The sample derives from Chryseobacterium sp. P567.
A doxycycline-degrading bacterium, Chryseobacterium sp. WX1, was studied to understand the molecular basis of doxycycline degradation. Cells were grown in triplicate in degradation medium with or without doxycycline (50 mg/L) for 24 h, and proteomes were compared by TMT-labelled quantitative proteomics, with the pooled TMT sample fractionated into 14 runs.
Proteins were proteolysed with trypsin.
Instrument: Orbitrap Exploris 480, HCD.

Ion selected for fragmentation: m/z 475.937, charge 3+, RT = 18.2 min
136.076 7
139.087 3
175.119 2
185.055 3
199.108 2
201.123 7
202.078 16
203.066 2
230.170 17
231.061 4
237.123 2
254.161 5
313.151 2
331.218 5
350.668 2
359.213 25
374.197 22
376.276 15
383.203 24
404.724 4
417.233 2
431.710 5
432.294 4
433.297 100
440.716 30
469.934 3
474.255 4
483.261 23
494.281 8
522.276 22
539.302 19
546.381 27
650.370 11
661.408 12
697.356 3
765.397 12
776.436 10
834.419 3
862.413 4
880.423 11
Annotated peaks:
- immonium Y, 136.076
- internal DD-CO, 203.066
- cleaved tag, 230.170
- internal DD, 231.061
- b4-H2O++, 374.197
- y1, 376.276
- b4++, 383.203
- b5-H2O++, 431.710
- y2, 433.297
- b5++, 440.716
- p-H2O+++, 469.934
- y3, 546.381
- b3, 650.370
- y4, 661.408
- b4, 765.397
- y5, 776.436
- b5-H2O, 862.413
- b5, 880.423
Putative IDs:
* EYK[TMT6plex]DDLGK[TMT6plex]	firm, 99%
Formula: C58[13C]8H106N12[15N]2O20
Calculated monoisotopic mass: 1424.7917 Da
Bond coverage: 5 of 7
Residues the ladder does not order: E1-K3